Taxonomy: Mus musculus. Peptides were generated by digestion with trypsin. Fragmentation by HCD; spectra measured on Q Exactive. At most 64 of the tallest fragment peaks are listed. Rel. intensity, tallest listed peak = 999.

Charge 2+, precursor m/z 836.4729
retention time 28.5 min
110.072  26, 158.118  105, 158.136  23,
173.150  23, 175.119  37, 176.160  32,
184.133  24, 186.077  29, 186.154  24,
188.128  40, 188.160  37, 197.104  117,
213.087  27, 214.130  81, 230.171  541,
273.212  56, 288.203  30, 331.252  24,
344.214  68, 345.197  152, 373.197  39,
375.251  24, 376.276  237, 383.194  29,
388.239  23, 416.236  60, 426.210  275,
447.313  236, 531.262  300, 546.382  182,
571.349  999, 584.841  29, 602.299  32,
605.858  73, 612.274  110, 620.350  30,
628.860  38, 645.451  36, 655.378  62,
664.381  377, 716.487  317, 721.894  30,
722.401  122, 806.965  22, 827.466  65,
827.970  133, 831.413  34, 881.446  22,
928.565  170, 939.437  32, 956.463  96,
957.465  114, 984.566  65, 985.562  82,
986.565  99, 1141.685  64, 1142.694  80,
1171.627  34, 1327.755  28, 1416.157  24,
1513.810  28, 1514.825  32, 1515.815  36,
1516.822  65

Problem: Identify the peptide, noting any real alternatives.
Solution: [+229.1629]-DAN[+0.9840]GRPDAVVAK[+229.1629]
Certainty: 0.99
Other candidates: none found

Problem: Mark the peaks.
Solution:
ion	m/z
y(1)	376.28
y(2)	447.31
y(3)	546.38
y(4)	645.45
y(5)	716.49
y(7)	928.57
y(9)	1141.69
y(9) 2+	571.35
y(10) 2+	628.86
y(11)	1327.76
y(11) 2+	664.38
b(1)	345.20
b(2)	416.24
b(3)	531.26
b(7)	956.46
y(10)-NH3 2+	620.35
y(11)-H2O 2+	655.38
b(7)-NH3	939.44
a(2)	388.24
prec-H2O 2+	827.47
prec-NH3 2+	827.97
internal PD	213.09
internal GR	214.13
internal PDAV	383.19
internal N[+0.9840]GRP	426.21
cleaved tag	230.17
b(7) 13C	957.47
y(9) 13C	1142.69